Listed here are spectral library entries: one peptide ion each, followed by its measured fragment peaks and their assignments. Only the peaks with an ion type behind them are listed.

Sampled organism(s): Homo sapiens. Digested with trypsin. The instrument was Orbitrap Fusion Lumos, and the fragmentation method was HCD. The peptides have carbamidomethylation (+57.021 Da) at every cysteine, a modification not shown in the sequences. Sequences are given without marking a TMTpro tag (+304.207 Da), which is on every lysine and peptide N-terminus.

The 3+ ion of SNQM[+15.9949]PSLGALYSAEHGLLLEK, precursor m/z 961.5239
110.071 31 immonium H
136.075 9 immonium Y
305.214 25 cleaved tag
392.246 11 b1
451.320 74 y1
506.289 12 b2
557.351 38 y7++
562.352 10 y2-H2O
580.362 61 y2
606.353 10 a3
634.347 38 b3
693.446 83 y3
700.906 10 y10++
717.384 39 b4-CH4SO
781.383 64 b4
806.530 63 y4
903.011 12 y14++
919.613 32 y5
940.191 30 prec-CH4SO+++
953.967 9 b15++
955.855 9 prec-NH3+++
965.465 11 b6
976.635 100 y6
982.476 17 b16++
982.980 23 b16++ isotope
1014.551 9 b7-CH4SO
1039.020 21 b17++
1051.591 13 y17++
1052.095 21 y17++ isotope
1071.575 9 b8-CH4SO
1078.551 14 b7
1113.693 36 y7
1142.610 18 b9-CH4SO
1206.606 18 b9
1242.738 13 y8
1255.697 14 b10-CH4SO
1319.695 16 b10
1400.806 21 y10
1563.869 11 y11
1564.868 13 y11 isotope
1705.869 9 b14-CH4SO
1889.891 12 b15-NH3
How sure: 99%